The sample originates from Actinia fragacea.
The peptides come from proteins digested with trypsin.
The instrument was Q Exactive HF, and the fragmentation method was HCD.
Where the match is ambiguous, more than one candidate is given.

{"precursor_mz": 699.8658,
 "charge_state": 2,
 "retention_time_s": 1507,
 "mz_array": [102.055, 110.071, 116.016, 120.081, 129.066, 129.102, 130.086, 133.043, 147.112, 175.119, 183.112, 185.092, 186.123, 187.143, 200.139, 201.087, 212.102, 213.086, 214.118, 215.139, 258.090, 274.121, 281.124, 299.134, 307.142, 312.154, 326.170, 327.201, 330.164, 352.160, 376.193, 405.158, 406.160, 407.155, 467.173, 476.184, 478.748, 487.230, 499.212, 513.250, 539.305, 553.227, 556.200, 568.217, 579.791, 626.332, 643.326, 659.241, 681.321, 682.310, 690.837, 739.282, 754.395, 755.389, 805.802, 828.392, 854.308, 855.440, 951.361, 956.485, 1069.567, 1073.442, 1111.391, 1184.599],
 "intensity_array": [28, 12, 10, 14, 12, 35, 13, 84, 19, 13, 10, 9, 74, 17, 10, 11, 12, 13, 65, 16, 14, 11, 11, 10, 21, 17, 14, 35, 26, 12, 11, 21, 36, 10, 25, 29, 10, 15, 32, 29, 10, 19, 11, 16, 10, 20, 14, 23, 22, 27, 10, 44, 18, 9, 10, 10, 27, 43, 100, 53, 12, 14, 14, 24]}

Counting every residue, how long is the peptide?
The peptide has 12 residues.

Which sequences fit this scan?
ITDLTTQLHNSR
Conf.: firm

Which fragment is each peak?
y8 = 956.485, y7 = 855.440, y4 = 513.250, b3 = 330.164, y10 = 1184.599, y5 = 626.332, y6 = 754.395, a2 = 187.143, b3-18 = 312.154, b2 = 215.139, y11^2 = 643.326, y1 = 175.119, y9 = 1069.567, immonium H = 110.071, y3 = 376.193, y8^2 = 478.748, b7-18 = 755.389

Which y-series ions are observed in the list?
y1, y3, y4, y5, y6, y7, y8, y9, y10 and y11.

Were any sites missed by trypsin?
Missed cleavages: none.

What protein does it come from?
Major antigen-like (LOC116302485, A0A6P8ILG1, Actinia tenebrosa), residues 2346 to 2357.